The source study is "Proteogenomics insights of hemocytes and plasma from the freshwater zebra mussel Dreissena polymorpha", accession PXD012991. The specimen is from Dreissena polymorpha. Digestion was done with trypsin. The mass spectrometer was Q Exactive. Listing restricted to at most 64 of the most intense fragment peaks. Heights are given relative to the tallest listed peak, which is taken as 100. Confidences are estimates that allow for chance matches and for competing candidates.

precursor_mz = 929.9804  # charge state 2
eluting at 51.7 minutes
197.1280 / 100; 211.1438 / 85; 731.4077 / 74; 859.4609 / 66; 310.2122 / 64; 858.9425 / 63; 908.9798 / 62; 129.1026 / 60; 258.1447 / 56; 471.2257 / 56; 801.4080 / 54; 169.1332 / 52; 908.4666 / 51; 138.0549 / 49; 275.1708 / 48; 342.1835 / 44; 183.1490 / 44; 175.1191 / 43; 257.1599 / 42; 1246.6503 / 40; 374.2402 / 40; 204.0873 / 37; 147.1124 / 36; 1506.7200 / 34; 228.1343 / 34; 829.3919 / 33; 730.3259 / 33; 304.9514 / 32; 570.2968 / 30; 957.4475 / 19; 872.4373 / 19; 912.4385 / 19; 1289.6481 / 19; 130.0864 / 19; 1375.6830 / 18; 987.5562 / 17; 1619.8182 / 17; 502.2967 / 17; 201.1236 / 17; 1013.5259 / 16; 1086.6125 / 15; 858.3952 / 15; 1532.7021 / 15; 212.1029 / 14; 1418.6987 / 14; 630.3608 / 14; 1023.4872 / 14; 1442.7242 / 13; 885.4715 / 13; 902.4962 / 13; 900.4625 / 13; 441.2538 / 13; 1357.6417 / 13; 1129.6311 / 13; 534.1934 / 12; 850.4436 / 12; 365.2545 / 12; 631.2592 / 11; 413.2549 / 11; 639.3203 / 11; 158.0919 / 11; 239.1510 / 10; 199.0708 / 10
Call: VPLMEC(+57.02)VQK(+43.01)TQQVQK
Reliability: 85%
PTMs: carbamidomethylation on C6 and carbamylation on K9 | Chemical formula: C78H135N23O25S2 | Monoisotopic mass: 1857.9441 Da | Precursor mass error: +1.2 ppm | Matched intensity: 51% | Backbone bonds with an ion: 13 of 14 | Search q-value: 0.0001 | Protein match: ATP-dependent 6-phosphofructokinase (DPMN_022614, A0A9D4NMT4) | Position in protein: 362-376 | Neutral mass: 1857.946 Da
Interpreted peaks:
129.1026: y1-H2O
130.0864: y1-NH3
147.1124: y1
169.1332: a2
197.1280: b2
257.1599: y2-H2O
258.1447: y2-NH3
275.1708: y2
310.2122: b3
342.1835: internal PLM
374.2402: y3
413.2549: a4
441.2538: b4
471.2257: internal PLME
502.2967: y4
570.2968: b5
630.3608: y5
631.2592: internal PLMEC(+57.02)
730.3259: b6
731.4077: y6
829.3919: b7
885.4715: y7-NH3
902.4962: y7
957.4475: b8
1013.5259: y8-NH3
1129.6311: y9
1289.6481: y10
1357.6417: b11
1418.6987: y11
1532.7021: y12-NH3